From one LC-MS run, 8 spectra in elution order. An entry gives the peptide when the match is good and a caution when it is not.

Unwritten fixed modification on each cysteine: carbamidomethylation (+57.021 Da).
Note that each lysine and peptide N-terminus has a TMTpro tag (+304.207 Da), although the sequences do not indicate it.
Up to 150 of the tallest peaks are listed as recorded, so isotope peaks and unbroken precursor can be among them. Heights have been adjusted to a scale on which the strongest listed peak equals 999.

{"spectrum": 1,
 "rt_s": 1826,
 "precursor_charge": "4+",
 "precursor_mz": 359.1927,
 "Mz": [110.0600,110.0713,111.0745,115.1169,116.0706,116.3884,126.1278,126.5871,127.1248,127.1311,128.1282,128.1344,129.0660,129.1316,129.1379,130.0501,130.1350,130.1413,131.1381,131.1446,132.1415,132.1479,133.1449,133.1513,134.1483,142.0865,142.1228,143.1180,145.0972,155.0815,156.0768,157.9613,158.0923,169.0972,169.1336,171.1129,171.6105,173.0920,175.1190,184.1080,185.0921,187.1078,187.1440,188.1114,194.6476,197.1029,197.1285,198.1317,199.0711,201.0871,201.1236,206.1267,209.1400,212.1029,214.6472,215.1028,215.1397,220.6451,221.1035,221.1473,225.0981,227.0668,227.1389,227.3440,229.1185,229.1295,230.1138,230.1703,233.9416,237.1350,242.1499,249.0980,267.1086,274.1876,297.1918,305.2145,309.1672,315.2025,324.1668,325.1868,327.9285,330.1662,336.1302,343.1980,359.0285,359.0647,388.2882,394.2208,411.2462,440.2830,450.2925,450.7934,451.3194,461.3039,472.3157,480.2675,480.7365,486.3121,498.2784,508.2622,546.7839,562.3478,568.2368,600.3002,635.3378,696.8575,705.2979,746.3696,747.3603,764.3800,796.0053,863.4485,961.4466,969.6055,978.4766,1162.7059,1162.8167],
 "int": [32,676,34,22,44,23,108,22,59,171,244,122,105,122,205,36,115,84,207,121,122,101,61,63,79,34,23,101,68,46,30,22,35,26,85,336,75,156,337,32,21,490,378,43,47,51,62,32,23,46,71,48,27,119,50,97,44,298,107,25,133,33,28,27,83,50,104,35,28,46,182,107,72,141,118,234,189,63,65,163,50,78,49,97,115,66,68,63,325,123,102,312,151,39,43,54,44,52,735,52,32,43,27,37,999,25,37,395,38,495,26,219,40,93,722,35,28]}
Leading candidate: not identified

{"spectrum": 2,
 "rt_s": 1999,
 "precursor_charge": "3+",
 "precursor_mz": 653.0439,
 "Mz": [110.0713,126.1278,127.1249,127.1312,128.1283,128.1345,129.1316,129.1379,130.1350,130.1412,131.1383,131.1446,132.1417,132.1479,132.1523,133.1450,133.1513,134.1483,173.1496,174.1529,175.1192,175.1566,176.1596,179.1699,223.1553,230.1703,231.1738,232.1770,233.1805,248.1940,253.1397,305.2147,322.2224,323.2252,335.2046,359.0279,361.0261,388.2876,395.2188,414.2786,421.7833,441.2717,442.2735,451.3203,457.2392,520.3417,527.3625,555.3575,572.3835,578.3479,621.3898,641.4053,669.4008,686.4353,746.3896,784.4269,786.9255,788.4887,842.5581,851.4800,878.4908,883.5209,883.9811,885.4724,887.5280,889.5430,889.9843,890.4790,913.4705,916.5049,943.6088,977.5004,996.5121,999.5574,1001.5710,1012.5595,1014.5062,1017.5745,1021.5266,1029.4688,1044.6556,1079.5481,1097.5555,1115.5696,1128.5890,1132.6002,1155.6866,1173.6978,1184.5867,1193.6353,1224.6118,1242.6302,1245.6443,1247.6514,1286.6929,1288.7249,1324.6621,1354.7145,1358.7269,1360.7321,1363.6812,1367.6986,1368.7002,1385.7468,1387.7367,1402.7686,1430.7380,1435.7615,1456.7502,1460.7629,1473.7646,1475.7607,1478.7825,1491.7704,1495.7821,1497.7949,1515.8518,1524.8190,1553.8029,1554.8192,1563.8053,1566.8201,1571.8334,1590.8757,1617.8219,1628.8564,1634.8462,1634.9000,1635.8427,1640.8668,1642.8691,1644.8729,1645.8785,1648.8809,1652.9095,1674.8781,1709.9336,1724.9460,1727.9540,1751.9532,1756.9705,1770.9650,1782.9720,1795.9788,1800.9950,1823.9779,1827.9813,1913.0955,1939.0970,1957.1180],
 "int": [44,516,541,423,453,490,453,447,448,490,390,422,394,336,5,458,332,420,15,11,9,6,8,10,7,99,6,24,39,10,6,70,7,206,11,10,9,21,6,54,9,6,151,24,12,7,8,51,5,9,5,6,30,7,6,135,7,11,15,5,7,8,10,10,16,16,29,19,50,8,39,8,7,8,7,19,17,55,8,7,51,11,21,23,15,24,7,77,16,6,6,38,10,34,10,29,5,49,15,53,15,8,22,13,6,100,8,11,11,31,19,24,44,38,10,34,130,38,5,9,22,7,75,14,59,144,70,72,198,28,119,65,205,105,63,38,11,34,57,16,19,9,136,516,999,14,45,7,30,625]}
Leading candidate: none found

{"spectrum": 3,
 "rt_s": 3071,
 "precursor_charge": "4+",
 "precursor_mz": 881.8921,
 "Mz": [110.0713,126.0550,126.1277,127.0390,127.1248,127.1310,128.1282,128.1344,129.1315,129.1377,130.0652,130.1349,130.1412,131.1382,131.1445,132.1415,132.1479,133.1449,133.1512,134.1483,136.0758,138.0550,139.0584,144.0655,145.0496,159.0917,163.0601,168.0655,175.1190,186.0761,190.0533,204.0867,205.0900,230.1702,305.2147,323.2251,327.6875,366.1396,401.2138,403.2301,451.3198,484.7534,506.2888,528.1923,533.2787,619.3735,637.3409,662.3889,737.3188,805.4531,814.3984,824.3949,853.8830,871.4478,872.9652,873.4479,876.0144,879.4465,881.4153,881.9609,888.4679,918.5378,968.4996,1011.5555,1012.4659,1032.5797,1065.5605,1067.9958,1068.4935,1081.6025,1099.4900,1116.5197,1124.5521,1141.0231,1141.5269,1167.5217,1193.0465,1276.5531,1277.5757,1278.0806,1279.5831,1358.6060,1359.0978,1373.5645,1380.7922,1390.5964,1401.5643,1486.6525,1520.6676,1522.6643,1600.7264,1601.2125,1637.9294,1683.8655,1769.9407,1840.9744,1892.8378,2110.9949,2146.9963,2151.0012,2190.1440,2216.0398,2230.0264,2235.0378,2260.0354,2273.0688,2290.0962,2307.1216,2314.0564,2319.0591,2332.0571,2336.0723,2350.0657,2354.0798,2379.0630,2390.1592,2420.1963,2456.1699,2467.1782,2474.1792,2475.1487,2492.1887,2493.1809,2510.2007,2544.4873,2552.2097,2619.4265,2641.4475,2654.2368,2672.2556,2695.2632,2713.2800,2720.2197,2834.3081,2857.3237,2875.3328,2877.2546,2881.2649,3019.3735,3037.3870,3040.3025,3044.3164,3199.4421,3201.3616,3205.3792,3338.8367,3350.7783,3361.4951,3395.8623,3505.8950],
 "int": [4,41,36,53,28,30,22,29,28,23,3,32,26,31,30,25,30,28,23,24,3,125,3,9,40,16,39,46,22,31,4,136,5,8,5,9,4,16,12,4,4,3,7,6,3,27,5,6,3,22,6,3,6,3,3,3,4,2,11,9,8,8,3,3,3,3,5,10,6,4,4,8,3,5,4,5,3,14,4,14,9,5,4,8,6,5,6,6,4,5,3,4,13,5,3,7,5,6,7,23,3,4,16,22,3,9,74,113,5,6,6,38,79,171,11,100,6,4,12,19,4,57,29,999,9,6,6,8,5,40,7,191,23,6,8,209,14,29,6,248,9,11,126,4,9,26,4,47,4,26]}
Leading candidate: no confident match

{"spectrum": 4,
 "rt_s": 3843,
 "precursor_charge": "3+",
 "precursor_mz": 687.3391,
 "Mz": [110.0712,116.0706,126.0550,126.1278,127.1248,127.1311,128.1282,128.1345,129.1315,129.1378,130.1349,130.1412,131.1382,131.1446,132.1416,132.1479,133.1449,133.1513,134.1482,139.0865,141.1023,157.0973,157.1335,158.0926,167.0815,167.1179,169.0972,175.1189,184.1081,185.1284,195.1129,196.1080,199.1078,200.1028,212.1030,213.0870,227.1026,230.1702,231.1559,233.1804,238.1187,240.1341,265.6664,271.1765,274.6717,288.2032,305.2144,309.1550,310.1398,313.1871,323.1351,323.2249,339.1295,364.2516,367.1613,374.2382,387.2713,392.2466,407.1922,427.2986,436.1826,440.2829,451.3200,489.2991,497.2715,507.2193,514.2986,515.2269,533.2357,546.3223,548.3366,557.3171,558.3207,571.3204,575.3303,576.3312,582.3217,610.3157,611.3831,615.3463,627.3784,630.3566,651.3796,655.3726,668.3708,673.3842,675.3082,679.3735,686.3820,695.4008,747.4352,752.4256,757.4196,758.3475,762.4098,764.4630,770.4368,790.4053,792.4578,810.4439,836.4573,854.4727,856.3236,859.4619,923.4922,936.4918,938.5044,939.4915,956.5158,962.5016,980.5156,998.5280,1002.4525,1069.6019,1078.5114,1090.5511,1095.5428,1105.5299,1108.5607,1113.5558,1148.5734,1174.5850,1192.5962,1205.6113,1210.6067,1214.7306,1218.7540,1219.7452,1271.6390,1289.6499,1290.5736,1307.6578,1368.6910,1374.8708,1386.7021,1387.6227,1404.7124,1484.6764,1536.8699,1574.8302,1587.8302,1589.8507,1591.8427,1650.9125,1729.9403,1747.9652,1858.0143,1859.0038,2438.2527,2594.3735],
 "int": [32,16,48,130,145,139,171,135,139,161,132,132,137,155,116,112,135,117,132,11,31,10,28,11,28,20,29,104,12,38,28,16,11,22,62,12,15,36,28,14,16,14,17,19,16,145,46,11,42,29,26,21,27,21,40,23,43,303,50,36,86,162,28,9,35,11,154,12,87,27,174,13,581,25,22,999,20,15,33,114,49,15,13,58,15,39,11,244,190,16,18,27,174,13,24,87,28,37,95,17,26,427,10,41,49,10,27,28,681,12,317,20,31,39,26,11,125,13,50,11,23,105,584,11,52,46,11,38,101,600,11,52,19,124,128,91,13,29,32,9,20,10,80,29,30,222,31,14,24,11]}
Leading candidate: unknown
Part of the spectrum fits: IAQPNYIPTQQDVLR/3 at m/z 687.39, with 175.1189: y1; 288.2032: y2; 387.2713: y3; 630.3566: y5; 859.4619: y7; 956.5158: y8; 1069.6019: y9

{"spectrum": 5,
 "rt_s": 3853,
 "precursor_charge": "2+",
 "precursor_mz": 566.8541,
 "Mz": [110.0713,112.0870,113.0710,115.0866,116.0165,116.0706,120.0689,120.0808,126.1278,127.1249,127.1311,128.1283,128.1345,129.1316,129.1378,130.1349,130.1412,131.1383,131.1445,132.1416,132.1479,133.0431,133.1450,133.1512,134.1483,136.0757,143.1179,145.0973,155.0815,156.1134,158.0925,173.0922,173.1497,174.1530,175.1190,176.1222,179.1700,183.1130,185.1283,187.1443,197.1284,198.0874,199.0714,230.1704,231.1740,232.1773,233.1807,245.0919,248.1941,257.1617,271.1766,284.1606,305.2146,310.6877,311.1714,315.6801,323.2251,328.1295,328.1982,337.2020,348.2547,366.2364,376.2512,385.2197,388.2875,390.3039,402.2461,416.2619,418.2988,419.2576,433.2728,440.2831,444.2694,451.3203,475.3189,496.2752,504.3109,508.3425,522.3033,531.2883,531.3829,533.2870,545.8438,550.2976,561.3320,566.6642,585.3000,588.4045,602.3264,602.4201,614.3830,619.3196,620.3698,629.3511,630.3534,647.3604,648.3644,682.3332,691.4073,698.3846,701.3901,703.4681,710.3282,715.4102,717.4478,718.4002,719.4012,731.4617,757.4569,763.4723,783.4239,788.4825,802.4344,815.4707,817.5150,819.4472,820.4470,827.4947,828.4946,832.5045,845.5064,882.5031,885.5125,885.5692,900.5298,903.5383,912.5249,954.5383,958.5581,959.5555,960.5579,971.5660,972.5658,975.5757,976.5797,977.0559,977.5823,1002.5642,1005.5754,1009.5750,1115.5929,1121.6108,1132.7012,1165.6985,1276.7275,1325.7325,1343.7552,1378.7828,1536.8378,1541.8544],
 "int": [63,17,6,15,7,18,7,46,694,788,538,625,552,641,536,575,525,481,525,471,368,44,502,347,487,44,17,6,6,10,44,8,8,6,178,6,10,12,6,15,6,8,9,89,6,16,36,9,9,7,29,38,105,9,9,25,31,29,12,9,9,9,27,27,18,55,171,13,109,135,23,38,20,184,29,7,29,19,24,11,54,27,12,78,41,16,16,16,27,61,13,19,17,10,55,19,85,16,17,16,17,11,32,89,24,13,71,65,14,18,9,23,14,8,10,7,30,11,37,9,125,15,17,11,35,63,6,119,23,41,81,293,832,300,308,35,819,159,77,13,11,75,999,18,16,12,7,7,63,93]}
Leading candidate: ILAEGGIR [90%]
Fragment ions: 112.0870: R-NH3 immonium; 126.1278: reporter ion; 127.1249: reporter ion; 127.1311: reporter ion; 128.1283: reporter ion; 128.1345: reporter ion; 129.1316: reporter ion; 129.1378: reporter ion; 130.1349: reporter ion; 130.1412: reporter ion; 131.1383: reporter ion; 131.1445: reporter ion; 132.1416: reporter ion; 132.1479: reporter ion; 133.1450: reporter ion; 133.1512: reporter ion; 134.1483: reporter ion; 158.0925: y1-NH3; 175.1190: y1; 176.1222: y1 isotope; 271.1766: y2-NH3; 305.2146: intact tag; 328.1982: y3-NH3; 385.2197: y4-NH3; 390.3039: a1; 402.2461: y4; 418.2988: b1; 531.2883: y5; 531.3829: b2; 585.3000: y6-NH3; 602.3264: y6; 602.4201: b3; 698.3846: y7-NH3; 703.4681: a4; 715.4102: y7; 731.4617: b4; 788.4825: b5; 817.5150: a6; 827.4947: b6-H2O; 845.5064: b6; 1132.7012: prec

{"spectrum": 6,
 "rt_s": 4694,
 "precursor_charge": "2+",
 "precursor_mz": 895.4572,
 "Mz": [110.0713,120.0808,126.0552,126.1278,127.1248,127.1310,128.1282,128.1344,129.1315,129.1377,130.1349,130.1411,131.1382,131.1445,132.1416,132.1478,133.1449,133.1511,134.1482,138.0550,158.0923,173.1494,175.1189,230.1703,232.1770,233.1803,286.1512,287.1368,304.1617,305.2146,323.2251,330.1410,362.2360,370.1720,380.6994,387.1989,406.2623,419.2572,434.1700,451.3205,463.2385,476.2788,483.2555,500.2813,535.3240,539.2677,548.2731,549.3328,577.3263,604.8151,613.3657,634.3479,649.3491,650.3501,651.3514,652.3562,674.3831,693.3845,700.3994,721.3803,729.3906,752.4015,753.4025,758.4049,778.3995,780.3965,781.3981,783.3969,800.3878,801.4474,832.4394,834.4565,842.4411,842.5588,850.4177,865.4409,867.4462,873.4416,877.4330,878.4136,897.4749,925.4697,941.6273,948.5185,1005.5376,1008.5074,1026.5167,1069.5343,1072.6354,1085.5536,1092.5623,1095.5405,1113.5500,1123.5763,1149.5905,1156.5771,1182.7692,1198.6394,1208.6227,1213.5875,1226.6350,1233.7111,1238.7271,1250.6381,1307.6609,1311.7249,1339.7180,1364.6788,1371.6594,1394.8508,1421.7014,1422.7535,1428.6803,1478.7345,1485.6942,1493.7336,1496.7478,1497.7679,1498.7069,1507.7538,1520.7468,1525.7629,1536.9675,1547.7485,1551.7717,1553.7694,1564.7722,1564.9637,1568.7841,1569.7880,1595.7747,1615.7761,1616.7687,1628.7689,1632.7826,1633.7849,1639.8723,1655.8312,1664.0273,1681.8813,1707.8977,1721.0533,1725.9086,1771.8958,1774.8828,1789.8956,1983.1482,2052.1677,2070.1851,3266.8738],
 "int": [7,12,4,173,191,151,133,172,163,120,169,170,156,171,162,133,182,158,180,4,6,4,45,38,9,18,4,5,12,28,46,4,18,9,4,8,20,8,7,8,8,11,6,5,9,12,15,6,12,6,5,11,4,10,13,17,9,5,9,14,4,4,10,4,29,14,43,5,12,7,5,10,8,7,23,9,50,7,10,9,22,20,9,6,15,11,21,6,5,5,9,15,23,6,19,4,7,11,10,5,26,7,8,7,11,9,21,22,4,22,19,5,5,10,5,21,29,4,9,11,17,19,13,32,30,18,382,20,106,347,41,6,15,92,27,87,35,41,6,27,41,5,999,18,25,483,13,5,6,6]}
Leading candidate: no peptide assigned

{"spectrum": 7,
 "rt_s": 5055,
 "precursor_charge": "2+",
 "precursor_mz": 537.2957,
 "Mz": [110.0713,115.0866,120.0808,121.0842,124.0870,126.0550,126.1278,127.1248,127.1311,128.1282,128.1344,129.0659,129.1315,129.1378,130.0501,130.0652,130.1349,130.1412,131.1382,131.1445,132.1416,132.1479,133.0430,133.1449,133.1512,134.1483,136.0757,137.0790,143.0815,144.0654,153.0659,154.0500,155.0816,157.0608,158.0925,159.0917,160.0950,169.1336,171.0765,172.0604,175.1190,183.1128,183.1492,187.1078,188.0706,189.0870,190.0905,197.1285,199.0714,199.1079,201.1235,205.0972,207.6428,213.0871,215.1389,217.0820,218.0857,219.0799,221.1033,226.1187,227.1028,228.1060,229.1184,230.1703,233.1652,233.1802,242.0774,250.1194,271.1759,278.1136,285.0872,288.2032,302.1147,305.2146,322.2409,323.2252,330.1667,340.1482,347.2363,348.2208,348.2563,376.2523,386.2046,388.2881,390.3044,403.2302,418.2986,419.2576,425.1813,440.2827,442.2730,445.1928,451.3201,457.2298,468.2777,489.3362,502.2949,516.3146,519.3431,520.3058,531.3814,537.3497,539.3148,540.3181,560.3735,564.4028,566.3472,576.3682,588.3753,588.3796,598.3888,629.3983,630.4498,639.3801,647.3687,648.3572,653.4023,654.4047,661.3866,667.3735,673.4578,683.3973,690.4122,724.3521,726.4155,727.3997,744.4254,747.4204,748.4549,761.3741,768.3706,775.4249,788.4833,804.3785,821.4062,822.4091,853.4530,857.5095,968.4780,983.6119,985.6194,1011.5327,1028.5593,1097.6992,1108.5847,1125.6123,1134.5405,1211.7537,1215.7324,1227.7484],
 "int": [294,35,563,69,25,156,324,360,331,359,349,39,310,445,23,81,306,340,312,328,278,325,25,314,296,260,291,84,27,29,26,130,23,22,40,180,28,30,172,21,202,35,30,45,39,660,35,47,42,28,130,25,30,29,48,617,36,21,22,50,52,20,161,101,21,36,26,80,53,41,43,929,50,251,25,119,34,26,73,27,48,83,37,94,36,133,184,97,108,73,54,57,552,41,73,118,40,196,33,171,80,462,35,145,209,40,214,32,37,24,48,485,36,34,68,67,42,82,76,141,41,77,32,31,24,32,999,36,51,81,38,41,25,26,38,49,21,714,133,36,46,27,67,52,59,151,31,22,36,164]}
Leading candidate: no reliable match

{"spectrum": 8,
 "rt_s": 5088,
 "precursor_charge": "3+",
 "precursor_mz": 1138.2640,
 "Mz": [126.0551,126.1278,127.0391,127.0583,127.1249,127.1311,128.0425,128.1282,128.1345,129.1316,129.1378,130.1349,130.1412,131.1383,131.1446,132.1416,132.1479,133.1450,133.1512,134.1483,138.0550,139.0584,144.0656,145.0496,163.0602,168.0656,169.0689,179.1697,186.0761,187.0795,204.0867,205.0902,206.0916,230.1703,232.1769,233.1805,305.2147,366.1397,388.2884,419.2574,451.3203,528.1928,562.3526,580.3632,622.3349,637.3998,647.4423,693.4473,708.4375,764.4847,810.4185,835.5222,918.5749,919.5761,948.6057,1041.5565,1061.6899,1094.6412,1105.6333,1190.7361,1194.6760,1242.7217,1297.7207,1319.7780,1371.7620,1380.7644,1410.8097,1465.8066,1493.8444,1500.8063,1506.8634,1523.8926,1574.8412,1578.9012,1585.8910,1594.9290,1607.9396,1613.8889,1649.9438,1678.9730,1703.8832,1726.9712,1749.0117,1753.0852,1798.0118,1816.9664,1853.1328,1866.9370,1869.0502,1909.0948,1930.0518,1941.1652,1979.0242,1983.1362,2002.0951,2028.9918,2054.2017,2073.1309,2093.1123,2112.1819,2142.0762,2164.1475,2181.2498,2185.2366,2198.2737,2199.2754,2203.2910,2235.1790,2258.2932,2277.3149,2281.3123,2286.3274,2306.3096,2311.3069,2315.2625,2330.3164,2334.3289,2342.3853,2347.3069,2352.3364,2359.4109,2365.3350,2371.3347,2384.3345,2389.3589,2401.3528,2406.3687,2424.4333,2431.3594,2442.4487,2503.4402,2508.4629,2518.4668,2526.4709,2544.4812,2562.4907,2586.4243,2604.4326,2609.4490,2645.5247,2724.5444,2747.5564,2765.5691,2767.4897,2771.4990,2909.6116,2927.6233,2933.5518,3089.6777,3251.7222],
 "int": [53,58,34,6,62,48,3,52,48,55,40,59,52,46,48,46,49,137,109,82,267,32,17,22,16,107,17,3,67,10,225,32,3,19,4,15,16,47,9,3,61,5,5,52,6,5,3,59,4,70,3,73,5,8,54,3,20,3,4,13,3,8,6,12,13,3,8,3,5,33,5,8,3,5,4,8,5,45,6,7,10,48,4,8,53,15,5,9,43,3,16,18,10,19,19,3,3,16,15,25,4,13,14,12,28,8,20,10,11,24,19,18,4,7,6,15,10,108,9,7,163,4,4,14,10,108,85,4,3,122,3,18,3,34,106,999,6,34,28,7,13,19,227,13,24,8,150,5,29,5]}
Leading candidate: unidentified

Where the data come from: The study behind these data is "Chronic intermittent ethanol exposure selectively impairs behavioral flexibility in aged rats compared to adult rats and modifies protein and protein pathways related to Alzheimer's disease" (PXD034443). Sample species: Rattus norvegicus. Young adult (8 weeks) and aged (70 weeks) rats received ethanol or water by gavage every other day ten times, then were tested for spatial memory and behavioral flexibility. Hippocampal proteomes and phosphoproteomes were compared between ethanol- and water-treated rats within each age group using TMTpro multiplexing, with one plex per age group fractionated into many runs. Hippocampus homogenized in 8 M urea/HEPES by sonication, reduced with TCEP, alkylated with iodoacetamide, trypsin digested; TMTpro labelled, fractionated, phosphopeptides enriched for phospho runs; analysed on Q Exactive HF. Proteolysis was carried out with trypsin. The measurements were made on Q Exactive HF.